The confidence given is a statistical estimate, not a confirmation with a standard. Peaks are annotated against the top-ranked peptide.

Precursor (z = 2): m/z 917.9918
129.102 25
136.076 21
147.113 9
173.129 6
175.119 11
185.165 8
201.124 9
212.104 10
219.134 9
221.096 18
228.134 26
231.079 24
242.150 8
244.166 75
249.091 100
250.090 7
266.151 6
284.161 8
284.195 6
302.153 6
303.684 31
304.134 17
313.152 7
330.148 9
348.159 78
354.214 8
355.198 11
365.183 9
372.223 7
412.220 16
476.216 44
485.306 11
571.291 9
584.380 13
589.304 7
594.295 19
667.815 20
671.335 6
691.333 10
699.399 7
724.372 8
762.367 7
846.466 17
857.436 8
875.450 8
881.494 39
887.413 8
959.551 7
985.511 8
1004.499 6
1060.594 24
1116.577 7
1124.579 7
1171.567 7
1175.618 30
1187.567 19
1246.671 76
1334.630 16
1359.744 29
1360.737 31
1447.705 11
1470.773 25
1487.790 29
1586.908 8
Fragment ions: {"y1-H2O": 129.10, "y1": 147.11, "TV-CO internal": 173.13, "TV internal": 201.12, "a2": 221.10, "VQ internal": 228.13, "b2-H2O": 231.08, "QI internal": 242.15, "y2": 244.17, "b2": 249.09, "b3-CH4SO": 284.16, "b3-H2O": 330.15, "b3": 348.16, "y3-H2O": 354.21, "y3-NH3": 355.20, "y3": 372.22, "b4-CH4SO": 412.22, "b4": 476.22, "y4": 485.31, "b5-H2O": 571.29, "y5": 584.38, "b5": 589.30, "y6": 699.40, "y7": 846.47, "y8": 959.55, "y9": 1060.59, "y10": 1175.62, "y11": 1246.67, "y12": 1359.74, "y12 iso1": 1360.74, "y13-NH3": 1470.77, "y13": 1487.79, "y14": 1586.91}
Plausible peptides:
  M[Oxidation]TVQIADTLFDVLQPK 99%
Mods: oxidation on M1 | Formula: C82H135N19O26S | Calculated monoisotopic mass: 1833.9546 Da | Bonds covered: 14 of 15 | Residues the ladder does not order: M1-T2

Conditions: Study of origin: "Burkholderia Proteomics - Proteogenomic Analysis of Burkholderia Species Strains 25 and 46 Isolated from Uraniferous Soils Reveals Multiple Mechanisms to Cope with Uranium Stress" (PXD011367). Source species: Burkholderia sp. H5.7(2011). Sample details: strain: SRS-46; genome: SAMN08567954; material: cells; treatment: uranyl nitrate; dose: 1000 µM uranium; time: 1 day; medium: 4 M medium with 0.04% yeast extract. Enzyme used for proteolysis: trypsin. What were the spectra measured on? Q Exactive.